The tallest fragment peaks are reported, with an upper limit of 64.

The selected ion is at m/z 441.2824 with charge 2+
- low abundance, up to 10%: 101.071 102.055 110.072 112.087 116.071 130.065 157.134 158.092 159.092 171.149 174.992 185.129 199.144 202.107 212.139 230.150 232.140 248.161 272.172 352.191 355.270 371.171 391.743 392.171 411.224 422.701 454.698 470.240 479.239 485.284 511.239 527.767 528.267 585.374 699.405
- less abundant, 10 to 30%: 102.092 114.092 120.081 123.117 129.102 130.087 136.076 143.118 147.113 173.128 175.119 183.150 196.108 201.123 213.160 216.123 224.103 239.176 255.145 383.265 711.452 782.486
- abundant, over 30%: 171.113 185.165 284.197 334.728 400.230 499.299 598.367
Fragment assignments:
175.119  y1 +R
272.172  y2 +P
400.230  y4 +GA
499.299  y5 +V
598.367  y6 +V
711.452  y7 +I
782.486  y8 +A
391.743  y8 2+
171.113  b2 +VA
284.197  b3 +I
383.265  b4 +V
158.092  y1-NH3
255.145  y2-NH3
143.118  a2
355.270  a4
157.134  internal AI-CO
171.149  internal VV-CO
185.129  internal AI
185.165  internal IV-CO
199.144  internal VV
213.160  internal IV
112.087  imm R-NH3
Peptide: VAIVVGAPR (prob. 0.99)
PTMs: none
Formula: C40H72N12O10
Monoisotopic mass: 880.5494 Da
Share of listed intensity explained: 58%
Cleavages seen: 7 of 8
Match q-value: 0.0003
Source protein: Integrin alpha-IIb (ITGA2B, P08514)
Protein's organism: Homo sapiens
Neutral mass: 880.550 Da

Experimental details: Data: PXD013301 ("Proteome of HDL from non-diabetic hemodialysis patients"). Taxon: Homo sapiens. The study characterises the protein composition of HDL particles isolated from plasma of non-diabetic hemodialysis patients and compares it with HDL from healthy potential kidney donors. Label-free quantification identifies HDL proteins that are more or less abundant in hemodialysis patients. Recorded for this sample: material: HDL from plasma; clinical group: hemodialysis, non-diabetic. Proteins were digested with trypsin. Tandem mass spectra were obtained on Q Exactive.